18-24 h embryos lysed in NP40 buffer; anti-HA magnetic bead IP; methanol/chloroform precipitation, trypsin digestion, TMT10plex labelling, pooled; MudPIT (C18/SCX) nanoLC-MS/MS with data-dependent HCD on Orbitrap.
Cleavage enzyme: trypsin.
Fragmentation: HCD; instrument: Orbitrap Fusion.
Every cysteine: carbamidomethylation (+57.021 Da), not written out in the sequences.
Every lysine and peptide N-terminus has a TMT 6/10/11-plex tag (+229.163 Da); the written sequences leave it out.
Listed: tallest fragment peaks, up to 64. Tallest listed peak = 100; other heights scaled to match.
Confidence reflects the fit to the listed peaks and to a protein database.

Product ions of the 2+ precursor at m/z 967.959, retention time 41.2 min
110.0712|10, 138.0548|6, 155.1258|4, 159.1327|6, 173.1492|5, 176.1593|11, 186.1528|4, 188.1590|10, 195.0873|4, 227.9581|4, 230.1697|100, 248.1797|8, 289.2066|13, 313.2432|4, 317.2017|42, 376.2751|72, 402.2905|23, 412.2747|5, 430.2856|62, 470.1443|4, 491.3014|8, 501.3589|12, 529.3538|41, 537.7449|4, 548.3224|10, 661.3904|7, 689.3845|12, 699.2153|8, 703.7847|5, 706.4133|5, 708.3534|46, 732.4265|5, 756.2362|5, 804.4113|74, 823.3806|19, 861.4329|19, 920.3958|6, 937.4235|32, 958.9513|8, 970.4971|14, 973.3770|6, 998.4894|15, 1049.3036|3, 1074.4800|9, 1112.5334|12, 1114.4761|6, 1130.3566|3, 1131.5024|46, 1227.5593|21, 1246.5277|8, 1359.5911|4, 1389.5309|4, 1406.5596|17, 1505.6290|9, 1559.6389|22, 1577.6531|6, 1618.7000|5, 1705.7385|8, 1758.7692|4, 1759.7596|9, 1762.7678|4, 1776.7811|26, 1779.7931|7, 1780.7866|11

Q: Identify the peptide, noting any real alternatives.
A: SLVCDGHNDCGDK - 99%

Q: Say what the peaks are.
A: 230.1697: cleaved tag; 804.4113: b5; 376.2751: y1; 430.2856: b2; 708.3534: y4; 1131.5024: y8; 317.2017: b1; 529.3538: b3; 937.4235: y6; 402.2905: a2; 1559.6389: b12; 1227.5593: b9; 823.3806: y5; 861.4329: b6; 1406.5596: y10; 998.4894: b7; 970.4971: a7; 289.2066: a1; 1112.5334: b8; 501.3589: a3; 689.3845: b4; 548.3224: y3; 110.0712: immonium H; 1505.6290: y11; 1074.4800: y7; 1246.5277: y9; 958.9513: precursor-18^2+; 491.3014: y2; 661.3904: a4; 920.3958: y6-17; 1114.4761: y8-17; 1618.7000: y12; 412.2747: b2-18; 703.7847: y10^2+; 1389.5309: y10-17; 195.0873: int GH; 537.7449: y7^2+; 470.1443: int CDGH

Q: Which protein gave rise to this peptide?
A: Vitellogenin receptor Yl (yl, P98163), residues 1214 to 1226; number of other genes with the same peptide: 1.

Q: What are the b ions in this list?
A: b1, b2, b3, b4, b5, b6, b7, b8, b9 and b12.